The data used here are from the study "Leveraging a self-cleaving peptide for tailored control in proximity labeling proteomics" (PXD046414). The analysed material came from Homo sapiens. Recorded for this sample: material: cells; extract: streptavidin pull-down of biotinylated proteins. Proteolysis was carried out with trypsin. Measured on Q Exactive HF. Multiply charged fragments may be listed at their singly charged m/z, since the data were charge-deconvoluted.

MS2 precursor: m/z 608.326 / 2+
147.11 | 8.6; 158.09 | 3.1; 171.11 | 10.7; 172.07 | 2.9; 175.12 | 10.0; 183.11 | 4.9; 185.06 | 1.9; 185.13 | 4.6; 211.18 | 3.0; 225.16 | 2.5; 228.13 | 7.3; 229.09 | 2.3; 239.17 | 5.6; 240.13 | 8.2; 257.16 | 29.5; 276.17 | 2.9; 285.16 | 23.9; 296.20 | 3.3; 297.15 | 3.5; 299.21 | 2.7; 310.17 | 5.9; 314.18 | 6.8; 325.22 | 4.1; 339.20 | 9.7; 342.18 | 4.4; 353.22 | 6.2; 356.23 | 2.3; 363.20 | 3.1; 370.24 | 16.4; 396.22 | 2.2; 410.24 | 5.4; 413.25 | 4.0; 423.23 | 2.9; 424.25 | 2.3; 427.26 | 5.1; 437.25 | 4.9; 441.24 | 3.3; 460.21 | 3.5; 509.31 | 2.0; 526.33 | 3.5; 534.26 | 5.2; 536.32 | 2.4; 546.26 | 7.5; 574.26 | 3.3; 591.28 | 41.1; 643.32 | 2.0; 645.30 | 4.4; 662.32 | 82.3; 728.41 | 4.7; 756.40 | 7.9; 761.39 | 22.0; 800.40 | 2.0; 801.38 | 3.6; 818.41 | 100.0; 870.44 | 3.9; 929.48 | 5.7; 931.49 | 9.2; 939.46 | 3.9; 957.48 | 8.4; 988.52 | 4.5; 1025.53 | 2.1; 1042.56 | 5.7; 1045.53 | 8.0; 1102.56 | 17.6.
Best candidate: LGGGLGVAGGNSTR
Confidence in the match: 99%
Mods: none; Elemental formula: C49H86N18O18; Calculated mass: 1214.6367 Da; Cleavages seen: 12 of 13; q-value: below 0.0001; Protein: Mediator of RNA polymerase II transcription subunit 4 (MED4, Q9NPJ6); Neutral mass: 1214.637 Da; Order taken from the database: G10-N11
Annotation: y1 175.12, y2 276.17, y3 363.20, y5 534.26, y6 591.28, y7 662.32, y8 761.39, y9 818.41, y10 931.49, y11 988.52, y12 1045.53, y13 1102.56, b2 171.11, b3 228.13, b4 285.16, y1-17 158.09, y4-17 460.21, y6-17 574.26, y7-17 645.30, y9-18 800.40, y9-17 801.38, b6-18 437.25, b7-18 536.32, a4 257.16, internal-GN 172.07, internal-GGN 229.09